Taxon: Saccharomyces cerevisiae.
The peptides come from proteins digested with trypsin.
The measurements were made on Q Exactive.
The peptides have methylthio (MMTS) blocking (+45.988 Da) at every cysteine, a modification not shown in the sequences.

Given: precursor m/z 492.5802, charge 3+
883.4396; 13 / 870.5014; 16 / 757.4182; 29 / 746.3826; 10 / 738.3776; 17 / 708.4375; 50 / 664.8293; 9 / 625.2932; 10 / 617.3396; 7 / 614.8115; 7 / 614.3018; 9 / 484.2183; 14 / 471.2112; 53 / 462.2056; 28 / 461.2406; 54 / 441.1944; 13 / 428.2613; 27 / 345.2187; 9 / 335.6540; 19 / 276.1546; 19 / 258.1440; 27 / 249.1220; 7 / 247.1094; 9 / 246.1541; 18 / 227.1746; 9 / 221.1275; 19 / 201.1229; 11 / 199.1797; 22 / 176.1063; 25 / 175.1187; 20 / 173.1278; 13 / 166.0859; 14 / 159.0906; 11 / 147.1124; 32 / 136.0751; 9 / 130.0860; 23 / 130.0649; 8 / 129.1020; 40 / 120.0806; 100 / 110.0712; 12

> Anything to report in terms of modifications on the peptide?
None to report.

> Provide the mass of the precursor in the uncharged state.
With 1.00728 as the proton mass, (m/z − 1.00728) × 3 = 1474.719 Da.

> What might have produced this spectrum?
FTTDKHEANWVK (99%)

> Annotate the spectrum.
* 110.0712 = H immonium
* 120.0806 = F immonium
* 129.1020 = y1-H2O
* 130.0860 = y1-NH3
* 147.1124 = y1
* 159.0906 = W immonium
* 221.1275 = a2
* 249.1220 = b2
* 614.3018 = y10 2+
* 617.3396 = y5
* 664.8293 = y11 2+
* 746.3826 = y6
* 883.4396 = y7

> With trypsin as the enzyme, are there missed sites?
The number of missed sites is 1: after K5.

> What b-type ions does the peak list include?
b2.

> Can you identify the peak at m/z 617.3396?
It is y5 at m/z 617.3396: the last 5 residues (ANWVK), charge 1+.

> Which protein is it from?
Large subunit GTPase 1 (LSG1, P53145), residues 53 to 64.